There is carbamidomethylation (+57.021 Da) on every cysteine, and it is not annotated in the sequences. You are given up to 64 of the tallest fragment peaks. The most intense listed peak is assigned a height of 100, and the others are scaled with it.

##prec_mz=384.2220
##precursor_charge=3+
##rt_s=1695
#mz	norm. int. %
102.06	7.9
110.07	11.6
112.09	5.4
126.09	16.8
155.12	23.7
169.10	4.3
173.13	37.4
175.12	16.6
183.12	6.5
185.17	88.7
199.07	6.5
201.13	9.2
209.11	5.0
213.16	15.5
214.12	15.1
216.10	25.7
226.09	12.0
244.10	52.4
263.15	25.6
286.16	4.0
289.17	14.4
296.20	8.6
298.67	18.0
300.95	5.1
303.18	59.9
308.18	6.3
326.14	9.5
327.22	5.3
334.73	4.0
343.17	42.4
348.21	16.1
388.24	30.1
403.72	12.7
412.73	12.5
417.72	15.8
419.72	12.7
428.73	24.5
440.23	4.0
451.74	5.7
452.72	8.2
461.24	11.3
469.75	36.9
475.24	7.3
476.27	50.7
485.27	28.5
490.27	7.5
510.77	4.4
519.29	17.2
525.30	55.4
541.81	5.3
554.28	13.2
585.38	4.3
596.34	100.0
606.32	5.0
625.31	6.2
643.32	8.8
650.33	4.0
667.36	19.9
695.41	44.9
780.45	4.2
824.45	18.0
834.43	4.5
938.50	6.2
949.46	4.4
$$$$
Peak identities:
- Imm-E, 102.06
- Imm-H, 110.07
- Imm-R-NH3, 112.09
- y1, 175.12
- a2, 185.17
- internal-AH, 209.11
- b2, 213.16
- internal-VN, 214.12
- internal-NE-CO, 216.10
- internal-NE-H2O, 226.09
- internal-NE, 244.10
- y4^2, 263.15
- y2, 289.17
- y5^2, 298.67
- internal-VAH, 308.18
- internal-VNE, 343.17
- y6^2, 348.21
- y3, 388.24
- y7-H2O^2, 403.72
- y7^2, 412.73
- y8-NH3^2, 461.24
- y8^2, 469.75
- y9-NH3^2, 510.77
- y9^2, 519.29
- y4, 525.30
- y5, 596.34
- y6, 695.41
- y7, 824.45
- y8, 938.50
Call: IVNEVAHVNR, 99%
PTMs: none; Theoretical neutral mass: 1149.6255 Da; Cleavages seen: 9 of 9; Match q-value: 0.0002; From protein: GMP synthase [glutamine-hydrolyzing] (guaA, A0A1D2LS55); Measured neutral mass: 1149.644 Da

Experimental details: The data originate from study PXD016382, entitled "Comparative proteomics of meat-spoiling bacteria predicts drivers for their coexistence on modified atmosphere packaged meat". Conditions of this sample: material: bacterial cells; medium: meat simulation medium; time: exponential growth phase. The peptides result from digestion with trypsin. Note that the data were acquired on Q Exactive HF-X with HCD fragmentation.